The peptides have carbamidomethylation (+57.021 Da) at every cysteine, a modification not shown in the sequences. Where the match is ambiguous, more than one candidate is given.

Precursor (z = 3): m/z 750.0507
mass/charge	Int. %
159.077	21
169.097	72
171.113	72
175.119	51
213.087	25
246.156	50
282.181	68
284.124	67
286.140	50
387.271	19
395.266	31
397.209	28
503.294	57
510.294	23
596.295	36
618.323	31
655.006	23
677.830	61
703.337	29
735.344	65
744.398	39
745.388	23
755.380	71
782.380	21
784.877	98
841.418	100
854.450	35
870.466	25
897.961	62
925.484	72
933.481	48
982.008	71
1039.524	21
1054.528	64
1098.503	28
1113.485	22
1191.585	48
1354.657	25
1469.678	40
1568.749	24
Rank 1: VADPALLVDYHEAVHDQTVR, 0.99
Modified residues: none | Bond coverage: 16 of 19 | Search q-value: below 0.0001
Ions assigned:
m/z 169.097: PA internal
m/z 171.113: b2
m/z 175.119: y1
m/z 213.087: DP internal
m/z 282.181: PAL internal
m/z 284.124: ADP internal
m/z 286.140: b3
m/z 395.266: PALL internal
m/z 397.209: DPAL internal
m/z 503.294: y4
m/z 596.295: y10²⁺
m/z 618.323: y5
m/z 655.006: y17³⁺
m/z 677.830: y11²⁺
m/z 735.344: y12²⁺
m/z 755.380: y6
m/z 784.877: y13²⁺
m/z 841.418: y14²⁺
m/z 854.450: y7
m/z 897.961: y15²⁺
m/z 925.484: y8
m/z 933.481: y16²⁺
m/z 982.008: y17²⁺
m/z 1039.524: y18²⁺
m/z 1054.528: y9
m/z 1191.585: y10
m/z 1354.657: y11
m/z 1469.678: y12
m/z 1568.749: y13

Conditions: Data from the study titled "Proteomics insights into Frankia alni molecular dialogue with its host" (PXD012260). The biological source of the sample is Frankia alni ACN14a. Proteolysis: trypsin. Spectrometer: Q Exactive.